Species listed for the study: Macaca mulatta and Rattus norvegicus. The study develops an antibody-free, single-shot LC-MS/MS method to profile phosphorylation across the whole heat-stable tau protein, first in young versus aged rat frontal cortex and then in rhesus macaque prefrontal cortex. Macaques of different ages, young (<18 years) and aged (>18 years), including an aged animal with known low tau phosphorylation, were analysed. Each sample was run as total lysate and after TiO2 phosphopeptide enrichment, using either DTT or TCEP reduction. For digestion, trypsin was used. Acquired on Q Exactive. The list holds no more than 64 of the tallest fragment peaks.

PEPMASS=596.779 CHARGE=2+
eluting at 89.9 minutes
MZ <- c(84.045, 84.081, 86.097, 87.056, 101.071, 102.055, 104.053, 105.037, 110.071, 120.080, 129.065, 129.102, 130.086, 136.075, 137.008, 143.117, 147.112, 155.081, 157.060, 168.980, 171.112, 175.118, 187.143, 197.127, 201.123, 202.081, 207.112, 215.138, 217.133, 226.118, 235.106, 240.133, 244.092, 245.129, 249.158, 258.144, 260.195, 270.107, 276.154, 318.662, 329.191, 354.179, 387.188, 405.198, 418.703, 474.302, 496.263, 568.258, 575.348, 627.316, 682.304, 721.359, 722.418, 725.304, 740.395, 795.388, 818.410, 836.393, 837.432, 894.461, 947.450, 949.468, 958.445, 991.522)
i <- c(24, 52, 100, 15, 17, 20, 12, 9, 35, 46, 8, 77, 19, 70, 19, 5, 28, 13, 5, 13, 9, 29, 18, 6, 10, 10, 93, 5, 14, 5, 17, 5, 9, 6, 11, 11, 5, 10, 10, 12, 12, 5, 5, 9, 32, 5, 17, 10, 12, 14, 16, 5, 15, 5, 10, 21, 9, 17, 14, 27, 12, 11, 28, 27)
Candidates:
1) SFYLNYEEK: 0.99
Formula: C56H77N11O18
Explained intensity: 55%
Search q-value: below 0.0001
Measured neutral mass: 1191.543 Da
Interpreted peaks: 147.112 (y1); 276.154 (y2); 405.198 (y3); 568.258 (y4); 682.304 (y5); 795.388 (y6); 958.445 (y7); 235.106 (b2); 129.102 (y1-H2O); 130.086 (y1-NH3); 258.144 (y2-H2O); 387.188 (y3-H2O); 207.112 (a2); 84.045 (immonium E-H2O); 84.081 (immonium K-NH3); 86.097 (immonium L/I); 87.056 (immonium N); 102.055 (immonium E); 120.080 (immonium F); 136.075 (immonium Y)
Probably mixed in: SNPGDFTLSVR/2 at m/z 596.80, with 175.118 (y1); 202.081 (b2); 474.302 (y4); 575.348 (y5); 722.418 (y6); 894.461 (y8); 991.522 (y9)